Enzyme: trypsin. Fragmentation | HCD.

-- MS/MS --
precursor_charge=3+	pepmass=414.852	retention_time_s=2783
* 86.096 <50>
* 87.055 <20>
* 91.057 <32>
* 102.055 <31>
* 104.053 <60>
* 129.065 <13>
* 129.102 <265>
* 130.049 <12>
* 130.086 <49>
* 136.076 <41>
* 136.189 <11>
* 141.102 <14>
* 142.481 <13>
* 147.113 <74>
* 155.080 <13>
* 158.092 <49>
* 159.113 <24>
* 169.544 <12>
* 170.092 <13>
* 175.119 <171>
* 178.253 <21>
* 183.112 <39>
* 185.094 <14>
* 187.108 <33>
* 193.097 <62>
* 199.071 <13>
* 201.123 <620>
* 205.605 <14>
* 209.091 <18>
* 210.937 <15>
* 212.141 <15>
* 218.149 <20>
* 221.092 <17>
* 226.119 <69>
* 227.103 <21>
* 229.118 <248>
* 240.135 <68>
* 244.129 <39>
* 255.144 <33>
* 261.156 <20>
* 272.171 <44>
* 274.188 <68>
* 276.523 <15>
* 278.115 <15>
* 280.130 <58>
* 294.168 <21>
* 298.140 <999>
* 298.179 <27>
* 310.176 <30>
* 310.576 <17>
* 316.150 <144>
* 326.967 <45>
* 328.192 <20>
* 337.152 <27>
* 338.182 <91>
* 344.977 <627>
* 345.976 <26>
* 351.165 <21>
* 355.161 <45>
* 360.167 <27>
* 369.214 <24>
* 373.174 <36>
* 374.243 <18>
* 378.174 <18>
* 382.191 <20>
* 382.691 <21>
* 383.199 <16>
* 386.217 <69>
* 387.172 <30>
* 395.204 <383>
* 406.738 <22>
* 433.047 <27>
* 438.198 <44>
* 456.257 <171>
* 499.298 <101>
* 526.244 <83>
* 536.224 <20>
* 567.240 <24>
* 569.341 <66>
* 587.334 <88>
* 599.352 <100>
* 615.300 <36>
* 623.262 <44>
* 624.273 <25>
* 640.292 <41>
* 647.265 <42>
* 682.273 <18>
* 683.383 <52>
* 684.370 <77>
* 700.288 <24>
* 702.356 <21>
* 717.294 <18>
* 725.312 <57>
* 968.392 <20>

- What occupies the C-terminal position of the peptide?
  It is arginine (R).

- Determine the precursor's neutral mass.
  Take the m/z, subtract 1.00728, multiply what remains by 3, and you get 1241.534 Da.

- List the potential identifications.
  EKDTENMGYR
How sure: 99%

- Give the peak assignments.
  87.055 -> imm. N, 102.055 -> a1, 104.053 -> imm. M, 136.076 -> imm. Y, 158.092 -> y1-NH3, 175.119 -> y1, 240.135 -> b2-H2O, 338.182 -> y2, 355.161 -> b3-H2O, 373.174 -> b3, 378.174 -> y3-NH3, 395.204 -> y3, 526.244 -> y4, 623.262 -> y5-NH3, 640.292 -> y5

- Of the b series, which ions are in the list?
  b3.